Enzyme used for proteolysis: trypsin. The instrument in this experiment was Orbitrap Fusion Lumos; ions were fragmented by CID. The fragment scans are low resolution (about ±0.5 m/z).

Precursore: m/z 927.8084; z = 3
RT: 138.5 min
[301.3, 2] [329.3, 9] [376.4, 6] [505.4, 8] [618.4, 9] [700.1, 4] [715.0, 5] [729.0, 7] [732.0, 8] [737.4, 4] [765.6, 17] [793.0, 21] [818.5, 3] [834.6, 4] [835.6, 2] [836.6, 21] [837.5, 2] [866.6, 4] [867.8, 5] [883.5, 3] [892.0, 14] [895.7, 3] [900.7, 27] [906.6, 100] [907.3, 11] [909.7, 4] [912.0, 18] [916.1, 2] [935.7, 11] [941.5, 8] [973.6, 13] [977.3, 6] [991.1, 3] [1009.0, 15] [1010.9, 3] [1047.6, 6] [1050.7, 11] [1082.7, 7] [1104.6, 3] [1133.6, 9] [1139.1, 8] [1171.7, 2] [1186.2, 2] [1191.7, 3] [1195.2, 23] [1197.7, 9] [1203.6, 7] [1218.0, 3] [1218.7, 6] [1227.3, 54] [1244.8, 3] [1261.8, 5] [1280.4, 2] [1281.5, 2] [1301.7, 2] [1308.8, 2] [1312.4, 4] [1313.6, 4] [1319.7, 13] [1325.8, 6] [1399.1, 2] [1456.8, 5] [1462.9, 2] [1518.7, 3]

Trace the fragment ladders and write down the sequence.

The uncharged mass of the precursor at m/z 927.8084 (3+) is 2780.403 Da.

Reading from the C-terminal end, the y series starts at water plus a proton (19.018):
y1 376.4: +357.4 = K(+229.16)
y2 505.4: +129.0 = E
y3 618.4: +113.0 = L/I
y4 765.6: +147.2 = F
y5 836.6: +71.0 = A
y6 935.7: +99.1 = V
y7 1050.7: +115.0 = D
y8 1197.7: +147.0 = maybe F, or M(+15.99)
y9 1325.8: +128.1 = Q
y10 1462.9: +137.1 = H
Beyond the last y ion, up to the whole peptide (MH+): 1318.5 = unidentified residues

The b series goes from the N-terminus, and its starting value is a proton (1.007):
b1 329.3: +328.3 = V with the terminal +229.16
b? 900.7: +571.4 = unidentified residues
b? 1047.6: +146.9 = F
b? 1104.6: +57.0 = G
b? 1191.7: +87.1 = S
b? 1319.7: +128.0 = Q
b? 1456.8: +137.1 = H

These singly charged ions give only part of the sequence: (tmt)-V<gap 571.4>FGSQHQ<gap 147.0>DVAFLEK(tmt). I and L are not distinguished.

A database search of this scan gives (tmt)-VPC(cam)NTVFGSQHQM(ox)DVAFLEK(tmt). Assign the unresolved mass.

571.4 = PC(cam)NTV (calculated 571.242)
147.0 = M(ox) (calculated 147.035)
Peptide mass: 2780.403 Da (calculated).

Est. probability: 99%
Peak identities: 376.4 y1 | 505.4 y2 | 618.4 y3 | 765.6 y4 | 836.6 y5 | 935.7 y6 | 1050.7 y7 | 1197.7 y8 | 1325.8 y9 | 1462.9 y10 | 732.0 y10(2+) | 941.5 y14(2+) | 991.1 y15(2+) | 1227.3 y19(2+) | 329.3 b1 | 900.7 b6 | 1047.6 b7 | 1104.6 b8 | 1191.7 b9 | 1319.7 b10 | 1456.8 b11 | 729.0 b11(2+) | 793.0 b12(2+) | 866.6 b13(2+) | 973.6 b15(2+) | 1009.0 b16(2+) | 1082.7 b17(2+) | 1139.1 b18(2+) | 1203.6 b19(2+) | 1308.8 y9-17 | 883.5 b6-17 | 1301.7 b10-18 | 301.3 a1 | 837.5 y5 13C